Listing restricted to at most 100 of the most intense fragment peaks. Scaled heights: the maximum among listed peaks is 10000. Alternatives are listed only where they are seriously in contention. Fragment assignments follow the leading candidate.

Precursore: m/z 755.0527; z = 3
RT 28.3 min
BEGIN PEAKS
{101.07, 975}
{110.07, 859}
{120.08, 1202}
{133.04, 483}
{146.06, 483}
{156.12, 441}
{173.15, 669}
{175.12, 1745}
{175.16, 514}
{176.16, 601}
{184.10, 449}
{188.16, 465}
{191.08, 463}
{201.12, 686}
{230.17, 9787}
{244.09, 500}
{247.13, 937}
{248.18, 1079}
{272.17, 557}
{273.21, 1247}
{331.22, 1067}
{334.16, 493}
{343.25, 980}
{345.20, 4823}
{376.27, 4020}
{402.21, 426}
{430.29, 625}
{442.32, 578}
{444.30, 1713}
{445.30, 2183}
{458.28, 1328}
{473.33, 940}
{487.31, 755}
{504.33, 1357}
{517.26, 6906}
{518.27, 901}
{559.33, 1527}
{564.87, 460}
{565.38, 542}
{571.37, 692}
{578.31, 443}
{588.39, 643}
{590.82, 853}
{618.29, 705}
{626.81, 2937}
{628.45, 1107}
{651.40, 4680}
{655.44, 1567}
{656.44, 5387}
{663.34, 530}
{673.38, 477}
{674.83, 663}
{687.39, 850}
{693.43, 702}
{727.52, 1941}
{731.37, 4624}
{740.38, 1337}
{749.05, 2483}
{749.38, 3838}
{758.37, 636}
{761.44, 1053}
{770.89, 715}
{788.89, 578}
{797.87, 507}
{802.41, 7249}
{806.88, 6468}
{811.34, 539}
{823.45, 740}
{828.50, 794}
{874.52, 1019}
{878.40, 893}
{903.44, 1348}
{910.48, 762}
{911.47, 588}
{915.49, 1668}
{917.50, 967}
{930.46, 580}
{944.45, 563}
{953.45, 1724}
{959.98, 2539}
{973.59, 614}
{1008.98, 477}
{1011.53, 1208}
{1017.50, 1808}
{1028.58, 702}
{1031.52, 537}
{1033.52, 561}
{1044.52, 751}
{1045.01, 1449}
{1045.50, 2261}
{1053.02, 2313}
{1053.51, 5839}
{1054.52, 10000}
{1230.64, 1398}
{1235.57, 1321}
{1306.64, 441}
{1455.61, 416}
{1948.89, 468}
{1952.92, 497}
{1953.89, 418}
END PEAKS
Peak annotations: none made
Peptide candidates: unknown
Precursor neutral mass: 2262.136 Da

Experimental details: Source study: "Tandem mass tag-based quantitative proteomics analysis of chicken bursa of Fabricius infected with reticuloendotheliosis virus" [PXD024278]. Sample organism: Gallus gallus. Bursa ground in liquid nitrogen, TCA/acetone precipitation, SDS lysis, trypsin digestion, TMT labelling and pooling, high-pH reversed-phase fractionation into 6 fractions; nanoLC (EASY-nLC 1000) Q Exactive Plus DDA. Proteins were digested with trypsin. Note that the data were acquired on Q Exactive Plus with HCD fragmentation.